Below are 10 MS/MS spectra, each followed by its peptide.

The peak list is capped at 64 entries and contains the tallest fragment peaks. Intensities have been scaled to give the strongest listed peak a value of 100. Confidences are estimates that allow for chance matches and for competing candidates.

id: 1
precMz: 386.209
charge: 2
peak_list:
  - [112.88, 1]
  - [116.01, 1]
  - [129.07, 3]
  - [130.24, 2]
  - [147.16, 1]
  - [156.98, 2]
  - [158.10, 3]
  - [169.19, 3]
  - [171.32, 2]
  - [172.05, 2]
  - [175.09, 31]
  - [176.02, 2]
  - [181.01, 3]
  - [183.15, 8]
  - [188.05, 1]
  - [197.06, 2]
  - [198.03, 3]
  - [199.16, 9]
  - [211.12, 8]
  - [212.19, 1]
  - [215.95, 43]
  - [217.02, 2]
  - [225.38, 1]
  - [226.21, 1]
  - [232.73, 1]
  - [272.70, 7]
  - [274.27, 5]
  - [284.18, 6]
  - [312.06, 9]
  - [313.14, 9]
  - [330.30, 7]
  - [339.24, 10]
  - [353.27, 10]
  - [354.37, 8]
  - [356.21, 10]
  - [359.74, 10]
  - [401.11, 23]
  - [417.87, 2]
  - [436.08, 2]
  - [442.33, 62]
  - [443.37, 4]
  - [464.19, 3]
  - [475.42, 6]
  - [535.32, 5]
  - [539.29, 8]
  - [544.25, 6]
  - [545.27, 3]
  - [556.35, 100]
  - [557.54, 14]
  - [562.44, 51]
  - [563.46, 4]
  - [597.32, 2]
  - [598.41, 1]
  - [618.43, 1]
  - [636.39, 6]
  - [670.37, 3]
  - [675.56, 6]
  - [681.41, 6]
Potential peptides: {"TNNAPVR": "99%"}
Modifications: none | Intensity explained: 63%
Annotated peaks:
y(1)-NH3: 158.10
y(1): 175.09
b(2)-H2O: 198.03
b(2)-NH3: 199.16
b(2): 215.95
y(2): 274.27
b(3)-H2O: 312.06
b(3)-NH3: 313.14
b(3): 330.30
y(3)-H2O: 353.27
b(4): 401.11
y(4): 442.33
y(4) M+1: 443.37
y(5)-NH3: 539.29
y(5): 556.35
y(5) M+1: 557.54
b(6): 597.32
y(6): 670.37

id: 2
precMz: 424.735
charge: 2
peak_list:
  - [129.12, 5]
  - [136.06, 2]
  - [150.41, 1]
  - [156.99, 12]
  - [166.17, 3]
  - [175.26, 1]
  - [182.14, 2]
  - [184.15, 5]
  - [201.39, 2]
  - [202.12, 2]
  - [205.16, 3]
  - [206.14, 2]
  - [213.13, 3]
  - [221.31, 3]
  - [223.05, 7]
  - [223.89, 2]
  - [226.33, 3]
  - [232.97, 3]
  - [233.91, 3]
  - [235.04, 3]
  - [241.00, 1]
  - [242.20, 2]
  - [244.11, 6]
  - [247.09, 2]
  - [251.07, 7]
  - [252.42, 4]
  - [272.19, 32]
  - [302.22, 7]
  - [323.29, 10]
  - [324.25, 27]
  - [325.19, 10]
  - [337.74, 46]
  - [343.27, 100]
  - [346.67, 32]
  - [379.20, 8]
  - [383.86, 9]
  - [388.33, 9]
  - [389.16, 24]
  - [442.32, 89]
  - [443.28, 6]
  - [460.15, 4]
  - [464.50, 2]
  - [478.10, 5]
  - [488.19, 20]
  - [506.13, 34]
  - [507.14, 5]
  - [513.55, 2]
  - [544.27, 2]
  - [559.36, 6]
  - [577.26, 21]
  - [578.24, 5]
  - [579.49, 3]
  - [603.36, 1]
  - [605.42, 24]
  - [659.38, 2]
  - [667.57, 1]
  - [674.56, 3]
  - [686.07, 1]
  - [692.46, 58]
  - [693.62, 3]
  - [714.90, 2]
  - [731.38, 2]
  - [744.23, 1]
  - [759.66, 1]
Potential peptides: {"GVSYVAPR": "99%"}
Modifications: none | Intensity explained: 70%
Annotated peaks:
a(2): 129.12
b(2): 156.99
b(3): 244.11
y(2): 272.19
y(3): 343.27
y(6)++: 346.67
a(4): 379.20
b(4)-H2O: 389.16
y(4): 442.32
y(4) M+1: 443.28
b(5)-H2O: 488.19
b(5): 506.13
b(5) M+1: 507.14
b(6)-H2O: 559.36
b(6): 577.26
b(6) M+1: 578.24
y(5): 605.42
y(6): 692.46
y(6) M+1: 693.62

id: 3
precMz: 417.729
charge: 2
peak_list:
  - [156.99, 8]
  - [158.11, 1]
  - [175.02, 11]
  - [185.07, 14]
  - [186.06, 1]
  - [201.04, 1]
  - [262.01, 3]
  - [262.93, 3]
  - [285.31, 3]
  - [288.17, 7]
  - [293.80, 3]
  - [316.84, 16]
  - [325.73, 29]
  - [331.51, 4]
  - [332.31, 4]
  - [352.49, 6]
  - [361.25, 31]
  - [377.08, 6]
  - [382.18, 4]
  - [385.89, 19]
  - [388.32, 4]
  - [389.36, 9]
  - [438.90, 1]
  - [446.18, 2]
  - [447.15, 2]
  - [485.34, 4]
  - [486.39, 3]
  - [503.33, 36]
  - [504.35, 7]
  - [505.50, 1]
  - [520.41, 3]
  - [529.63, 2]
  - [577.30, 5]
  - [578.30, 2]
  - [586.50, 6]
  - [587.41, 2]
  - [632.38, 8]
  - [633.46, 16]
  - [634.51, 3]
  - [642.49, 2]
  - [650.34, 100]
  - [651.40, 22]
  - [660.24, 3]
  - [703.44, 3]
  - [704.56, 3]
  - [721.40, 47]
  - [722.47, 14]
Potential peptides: {"IAM(+15.99)NTIR": "99%"}
Modifications: oxidation on M3 | Intensity explained: 82%
Annotated peaks:
a(2) or y(1)-H2O: 156.99
y(1): 175.02
b(2): 185.07
y(2): 288.17
y(5)-H2O++: 316.84
y(5)++: 325.73
b(3): 332.31
y(6)++: 361.25
y(3): 389.36
b(4): 446.18
y(4)-H2O: 485.34
y(4): 503.33
y(4) M+1: 504.35
y(5)-H2O or a(6): 632.38
y(5)-NH3: 633.46
y(5)-NH3 M+1: 634.51
b(6)-H2O: 642.49
y(5): 650.34
y(5) M+1: 651.40
b(6): 660.24
y(6)-H2O: 703.44
y(6): 721.40
y(6) M+1: 722.47

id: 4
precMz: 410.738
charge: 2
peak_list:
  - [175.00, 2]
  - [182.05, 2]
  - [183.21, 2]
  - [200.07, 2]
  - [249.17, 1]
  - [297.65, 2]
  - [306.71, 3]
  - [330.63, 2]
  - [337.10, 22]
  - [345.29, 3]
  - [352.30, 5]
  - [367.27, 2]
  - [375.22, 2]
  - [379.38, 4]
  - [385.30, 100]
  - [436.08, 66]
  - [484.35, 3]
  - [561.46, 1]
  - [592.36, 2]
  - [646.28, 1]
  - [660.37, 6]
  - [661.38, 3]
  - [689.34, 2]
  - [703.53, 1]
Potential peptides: {"(-17.03)-QPQVPIR": "99%"}
Modifications: cyclisation to pyroglutamate on the N-terminus | Intensity explained: 82%
Annotated peaks:
y(5)++: 306.71
b(3): 337.10
y(3): 385.30
b(4): 436.08
y(4): 484.35

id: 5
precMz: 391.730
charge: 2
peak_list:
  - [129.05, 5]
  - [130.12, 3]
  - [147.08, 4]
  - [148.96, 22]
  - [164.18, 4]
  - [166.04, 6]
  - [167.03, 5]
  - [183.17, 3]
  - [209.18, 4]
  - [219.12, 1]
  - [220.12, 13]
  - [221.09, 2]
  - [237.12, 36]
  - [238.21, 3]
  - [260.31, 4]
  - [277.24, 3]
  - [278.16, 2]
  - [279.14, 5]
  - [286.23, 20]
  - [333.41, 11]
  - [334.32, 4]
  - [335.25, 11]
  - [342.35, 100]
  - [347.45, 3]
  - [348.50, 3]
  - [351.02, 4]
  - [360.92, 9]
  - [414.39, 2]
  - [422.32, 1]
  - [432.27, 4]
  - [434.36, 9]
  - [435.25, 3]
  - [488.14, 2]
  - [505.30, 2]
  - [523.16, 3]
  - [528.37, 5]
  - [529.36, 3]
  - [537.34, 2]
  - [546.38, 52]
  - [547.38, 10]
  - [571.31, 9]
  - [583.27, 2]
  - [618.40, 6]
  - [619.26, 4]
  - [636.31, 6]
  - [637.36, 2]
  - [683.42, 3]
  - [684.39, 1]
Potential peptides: {"VHNATIK": "99%"}
Modifications: none | Intensity explained: 65%
Annotated peaks:
y(1)-H2O: 129.05
y(1): 147.08
a(2): 209.18
b(2)-H2O: 219.12
b(2)-NH3: 220.12
b(2): 237.12
y(2): 260.31
y(6)-H2O++: 333.41
y(6)++: 342.35
y(4): 432.27
b(5): 523.16
y(5)-H2O: 528.37
y(5): 546.38
y(5) M+1: 547.38
b(6)-H2O: 618.40
b(6): 636.31
b(6) M+1: 637.36
y(6): 683.42
y(6) M+1: 684.39

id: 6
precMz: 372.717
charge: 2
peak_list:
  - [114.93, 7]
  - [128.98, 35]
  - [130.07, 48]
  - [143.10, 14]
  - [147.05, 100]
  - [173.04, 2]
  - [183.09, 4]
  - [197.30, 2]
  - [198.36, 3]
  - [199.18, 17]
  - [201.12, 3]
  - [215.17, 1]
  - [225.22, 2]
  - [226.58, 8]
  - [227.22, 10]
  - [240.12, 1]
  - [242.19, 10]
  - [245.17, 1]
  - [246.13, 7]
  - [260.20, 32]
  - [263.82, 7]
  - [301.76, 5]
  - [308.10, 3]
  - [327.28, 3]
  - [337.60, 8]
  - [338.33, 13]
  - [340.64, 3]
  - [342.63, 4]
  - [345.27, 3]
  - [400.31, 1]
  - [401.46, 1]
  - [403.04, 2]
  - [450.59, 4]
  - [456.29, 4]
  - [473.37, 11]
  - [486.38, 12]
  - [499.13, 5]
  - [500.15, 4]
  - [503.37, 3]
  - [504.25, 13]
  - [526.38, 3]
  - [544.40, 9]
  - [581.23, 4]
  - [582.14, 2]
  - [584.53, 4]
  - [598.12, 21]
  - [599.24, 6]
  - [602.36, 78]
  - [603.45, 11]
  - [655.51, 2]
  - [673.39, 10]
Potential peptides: {"AAEQVVK": "99%"}
Modifications: none | Intensity explained: 60%
Annotated peaks:
y(1)-H2O: 128.98
y(1)-NH3: 130.07
b(2): 143.10
y(1): 147.05
y(2): 246.13
y(5)++: 301.76
y(3)-H2O: 327.28
y(3): 345.27
y(4)-NH3: 456.29
y(4): 473.37
b(5): 499.13
b(6)-NH3: 581.23
y(5): 602.36
y(5) M+1: 603.45
y(6): 673.39

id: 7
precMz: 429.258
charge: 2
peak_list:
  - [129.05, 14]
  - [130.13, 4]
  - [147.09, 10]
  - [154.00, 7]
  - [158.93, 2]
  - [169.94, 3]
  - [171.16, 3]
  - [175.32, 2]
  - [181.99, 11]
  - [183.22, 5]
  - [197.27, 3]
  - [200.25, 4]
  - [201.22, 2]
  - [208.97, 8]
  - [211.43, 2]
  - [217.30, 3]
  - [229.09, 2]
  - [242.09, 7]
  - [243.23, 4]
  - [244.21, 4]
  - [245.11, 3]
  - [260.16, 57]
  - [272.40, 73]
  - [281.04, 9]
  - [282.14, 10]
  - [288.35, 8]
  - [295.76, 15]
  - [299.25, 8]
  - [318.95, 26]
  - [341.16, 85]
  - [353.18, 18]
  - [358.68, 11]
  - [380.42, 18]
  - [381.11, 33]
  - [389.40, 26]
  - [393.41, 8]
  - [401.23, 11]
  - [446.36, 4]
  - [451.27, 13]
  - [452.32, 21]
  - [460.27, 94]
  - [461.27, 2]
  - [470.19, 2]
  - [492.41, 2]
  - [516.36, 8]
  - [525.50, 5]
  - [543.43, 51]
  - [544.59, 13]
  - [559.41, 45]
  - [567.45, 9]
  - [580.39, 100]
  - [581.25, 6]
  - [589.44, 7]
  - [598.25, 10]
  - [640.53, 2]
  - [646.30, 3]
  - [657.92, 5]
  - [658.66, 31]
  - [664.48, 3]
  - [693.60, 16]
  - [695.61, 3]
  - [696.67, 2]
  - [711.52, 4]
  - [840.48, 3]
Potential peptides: {"QAVVAELK": "99%"}
Modifications: none | Intensity explained: 48%
Annotated peaks:
y(1)-H2O: 129.05
y(1): 147.09
b(2)-H2O: 181.99
b(2): 200.25
y(2)-H2O: 242.09
y(2): 260.16
b(3)-H2O: 281.04
b(3)-NH3: 282.14
b(3): 299.25
y(3): 389.40
b(5)-H2O: 451.27
b(5)-NH3: 452.32
y(4): 460.27
y(4) M+1: 461.27
y(5): 559.41
b(6)-H2O: 580.39
b(6): 598.25
y(6)-H2O: 640.53
y(6): 658.66

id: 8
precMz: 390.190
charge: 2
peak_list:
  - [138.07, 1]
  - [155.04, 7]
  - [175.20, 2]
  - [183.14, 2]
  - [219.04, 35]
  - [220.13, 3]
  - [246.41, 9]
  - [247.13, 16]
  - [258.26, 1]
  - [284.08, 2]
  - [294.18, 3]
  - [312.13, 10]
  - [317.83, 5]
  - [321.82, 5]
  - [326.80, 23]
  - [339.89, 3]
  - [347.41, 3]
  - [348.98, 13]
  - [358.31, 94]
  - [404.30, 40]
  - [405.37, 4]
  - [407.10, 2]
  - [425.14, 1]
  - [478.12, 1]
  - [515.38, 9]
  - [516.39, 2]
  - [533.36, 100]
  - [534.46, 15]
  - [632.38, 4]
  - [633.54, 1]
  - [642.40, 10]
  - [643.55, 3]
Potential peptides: {"M(+15.99)VEGTAR": "99%"}
Modifications: oxidation on M1 | Intensity explained: 77%
Annotated peaks:
y(1): 175.20
a(2): 219.04
y(2): 246.41
b(2): 247.13
y(3): 347.41
b(3)-H2O: 358.31
y(4): 404.30
y(4) M+1: 405.37
y(5)-H2O: 515.38
y(5): 533.36
y(5) M+1: 534.46
y(6): 632.38
y(6) M+1: 633.54

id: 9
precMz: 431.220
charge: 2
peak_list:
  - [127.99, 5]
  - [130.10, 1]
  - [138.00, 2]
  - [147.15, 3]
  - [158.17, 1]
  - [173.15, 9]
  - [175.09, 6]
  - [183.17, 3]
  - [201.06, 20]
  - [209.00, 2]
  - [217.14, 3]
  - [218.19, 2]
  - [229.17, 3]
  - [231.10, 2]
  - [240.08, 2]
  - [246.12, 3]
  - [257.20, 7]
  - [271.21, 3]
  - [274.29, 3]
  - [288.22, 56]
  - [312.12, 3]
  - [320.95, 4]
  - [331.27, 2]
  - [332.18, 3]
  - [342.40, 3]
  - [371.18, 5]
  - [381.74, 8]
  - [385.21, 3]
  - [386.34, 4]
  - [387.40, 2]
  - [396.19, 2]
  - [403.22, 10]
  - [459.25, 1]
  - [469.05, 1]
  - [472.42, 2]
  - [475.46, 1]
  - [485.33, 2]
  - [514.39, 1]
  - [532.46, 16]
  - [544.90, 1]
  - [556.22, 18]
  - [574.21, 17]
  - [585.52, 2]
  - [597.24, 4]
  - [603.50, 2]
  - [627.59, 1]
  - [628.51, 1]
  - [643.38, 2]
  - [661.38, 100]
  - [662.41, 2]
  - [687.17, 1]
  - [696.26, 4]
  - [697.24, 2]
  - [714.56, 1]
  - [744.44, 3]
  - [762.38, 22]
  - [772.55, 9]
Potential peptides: {"VTEEDIR": "99%"}
Modifications: none | Intensity explained: 76%
Annotated peaks:
a(2): 173.15
y(1): 175.09
b(2)-H2O: 183.17
b(2): 201.06
y(2)-NH3: 271.21
y(2): 288.22
b(3)-H2O: 312.12
y(5)++: 331.27
y(6)++: 381.74
y(3)-H2O: 385.21
y(3): 403.22
b(4): 459.25
y(4): 532.46
b(5)-H2O: 556.22
b(5): 574.21
y(5)-H2O: 643.38
y(5): 661.38
y(5) M+1: 662.41
y(6)-H2O: 744.44
y(6): 762.38

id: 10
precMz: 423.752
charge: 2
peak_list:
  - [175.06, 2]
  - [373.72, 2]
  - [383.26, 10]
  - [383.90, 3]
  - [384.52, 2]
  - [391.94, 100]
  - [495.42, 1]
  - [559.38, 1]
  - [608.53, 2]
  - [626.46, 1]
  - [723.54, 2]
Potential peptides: {"RGVVM(+15.99)LR": "90%"}
Modifications: oxidation on M5 | Intensity explained: 2%
Annotated peaks:
y(1): 175.06
b(5): 559.38

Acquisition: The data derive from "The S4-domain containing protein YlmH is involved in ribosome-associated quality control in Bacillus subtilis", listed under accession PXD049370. Taxonomy: Bacillus subtilis subsp. subtilis str. 168. The study looks for new ribosome rescue factors in Bacillus subtilis and identifies YlmH as a ribosome-associated quality control factor. Proteomics of anti-FLAG pull-downs (YlmH-FLAG, other tagged proteins and an untagged control) confirmed that YlmH co-purifies with 50S ribosomal subunit proteins. Peptides were produced with trypsin as the protease. Measurements were performed with Q Exactive Plus as the instrument. Fragment m/z values are accurate only to about 0.5.